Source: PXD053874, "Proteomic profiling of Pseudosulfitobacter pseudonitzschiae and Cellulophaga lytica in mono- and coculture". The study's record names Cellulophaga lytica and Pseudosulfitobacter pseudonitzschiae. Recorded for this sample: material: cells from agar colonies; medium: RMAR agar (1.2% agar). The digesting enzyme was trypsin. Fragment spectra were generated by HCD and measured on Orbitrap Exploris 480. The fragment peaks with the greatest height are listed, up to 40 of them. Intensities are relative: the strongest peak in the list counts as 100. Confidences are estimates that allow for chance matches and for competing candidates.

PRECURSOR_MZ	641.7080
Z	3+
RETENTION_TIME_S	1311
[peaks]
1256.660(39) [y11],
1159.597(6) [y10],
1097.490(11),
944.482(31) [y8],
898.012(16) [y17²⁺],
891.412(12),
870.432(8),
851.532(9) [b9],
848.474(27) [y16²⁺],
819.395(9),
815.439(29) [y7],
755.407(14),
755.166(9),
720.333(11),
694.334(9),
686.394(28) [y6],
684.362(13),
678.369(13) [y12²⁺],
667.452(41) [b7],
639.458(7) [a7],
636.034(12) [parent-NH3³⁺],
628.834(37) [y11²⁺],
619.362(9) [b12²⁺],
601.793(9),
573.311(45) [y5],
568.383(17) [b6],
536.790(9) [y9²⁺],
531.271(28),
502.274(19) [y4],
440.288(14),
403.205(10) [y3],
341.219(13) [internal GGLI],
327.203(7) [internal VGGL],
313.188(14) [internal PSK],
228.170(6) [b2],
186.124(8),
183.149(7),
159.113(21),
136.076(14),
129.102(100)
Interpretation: KVGGLIVPSKEEIAVNNR
Assignment confidence: secure, 99%
PTMs: none | Chemical formula: C84H147N25O26 | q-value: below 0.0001 | Protein: Ribosomal RNA small subunit methyltransferase H (rsmH, F0RDS6) | Taxon: Cellulophaga lytica | Measured neutral mass: 1922.102 Da